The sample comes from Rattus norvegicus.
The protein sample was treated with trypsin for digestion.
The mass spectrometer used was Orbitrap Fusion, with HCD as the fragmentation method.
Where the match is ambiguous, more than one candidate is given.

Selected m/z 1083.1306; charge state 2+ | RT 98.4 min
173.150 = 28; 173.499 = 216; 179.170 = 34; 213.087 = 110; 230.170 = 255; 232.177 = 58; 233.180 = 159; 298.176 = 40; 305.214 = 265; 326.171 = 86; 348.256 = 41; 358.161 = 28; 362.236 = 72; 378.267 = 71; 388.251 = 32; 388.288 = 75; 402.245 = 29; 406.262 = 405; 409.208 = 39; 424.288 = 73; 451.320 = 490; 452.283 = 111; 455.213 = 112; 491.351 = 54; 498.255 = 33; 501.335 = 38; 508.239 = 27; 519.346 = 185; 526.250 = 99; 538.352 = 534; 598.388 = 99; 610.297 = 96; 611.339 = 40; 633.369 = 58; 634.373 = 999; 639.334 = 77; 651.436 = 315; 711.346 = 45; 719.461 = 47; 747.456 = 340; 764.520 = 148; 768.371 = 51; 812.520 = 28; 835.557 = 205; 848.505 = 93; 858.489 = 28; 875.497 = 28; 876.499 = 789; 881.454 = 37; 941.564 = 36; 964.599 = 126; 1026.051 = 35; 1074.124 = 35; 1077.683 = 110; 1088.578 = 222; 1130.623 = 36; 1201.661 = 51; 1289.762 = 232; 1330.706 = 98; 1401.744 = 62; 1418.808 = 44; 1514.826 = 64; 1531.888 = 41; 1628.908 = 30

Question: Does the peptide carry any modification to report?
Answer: Yes, it has a TMTpro tag on the N-terminus and a TMTpro tag on K14.

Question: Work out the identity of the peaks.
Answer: b3 (634.373), b5 (876.499), y2 (538.352), y1 (451.320), b1 (406.262), b4 (747.456), y3 (651.436), whole tag (305.214), y9 (1289.762), b7 (1088.578), y5 (835.557), b2 (519.346), y4 (764.520), y6 (964.599), internal DIEP (455.213), internal PD (213.087), y7 (1077.683), internal PDIEA (526.250), b9 (1330.706), a5 (848.505), internal PDI (326.171), internal PDIEAL (639.334), a1 (378.267), b11 (1514.826), b10 (1401.744), a2 (491.351), b8 (1201.661), a4 (719.461), y10 (1418.808), y11 (1531.888), b2-H2O (501.335), prec-H2O++ (1074.124), y12-H2O (1628.908), b5-H2O (858.489), internal DIE (358.161)

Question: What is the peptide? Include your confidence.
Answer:
1) [TMTpro]-TIDIEPDIEALLSK[TMTpro]: 99%